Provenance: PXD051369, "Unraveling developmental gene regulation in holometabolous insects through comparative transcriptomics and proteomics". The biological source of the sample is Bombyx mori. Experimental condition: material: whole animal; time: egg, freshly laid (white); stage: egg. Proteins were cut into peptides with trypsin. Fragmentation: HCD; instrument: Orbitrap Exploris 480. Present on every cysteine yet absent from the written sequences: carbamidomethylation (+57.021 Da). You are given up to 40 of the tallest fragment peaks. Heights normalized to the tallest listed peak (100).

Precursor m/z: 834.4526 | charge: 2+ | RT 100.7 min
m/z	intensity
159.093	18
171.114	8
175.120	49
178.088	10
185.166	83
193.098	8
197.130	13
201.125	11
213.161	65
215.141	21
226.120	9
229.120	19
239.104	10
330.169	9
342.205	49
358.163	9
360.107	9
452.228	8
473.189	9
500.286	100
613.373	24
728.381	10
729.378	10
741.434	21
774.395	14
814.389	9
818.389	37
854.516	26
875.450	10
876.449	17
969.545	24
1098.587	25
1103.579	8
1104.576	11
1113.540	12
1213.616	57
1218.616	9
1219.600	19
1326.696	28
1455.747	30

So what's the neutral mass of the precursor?
1666.891 Da, found by subtracting 1.00728 from the m/z and multiplying the difference by 2.

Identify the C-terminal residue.
The residue is arginine (R).

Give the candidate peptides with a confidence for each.
1. IVEIDEDLQIPVER (confidence 99%)

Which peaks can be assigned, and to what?
y1 = 175.120, y4 = 500.286, y5 = 613.373, y6 = 741.434, y7 = 854.516, y8 = 969.545, y9 = 1098.587, y10 = 1213.616, y11 = 1326.696, y12 = 1455.747, y12(2+) = 728.381, b2 = 213.161, b3 = 342.205, b7 = 814.389, a2 = 185.166, internal-PV = 197.130, internal-VE-28 = 201.125, internal-VE = 229.120, internal-EID = 358.163, internal-DED = 360.107, internal-IDED = 473.189

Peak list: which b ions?
b2, b3 and b7.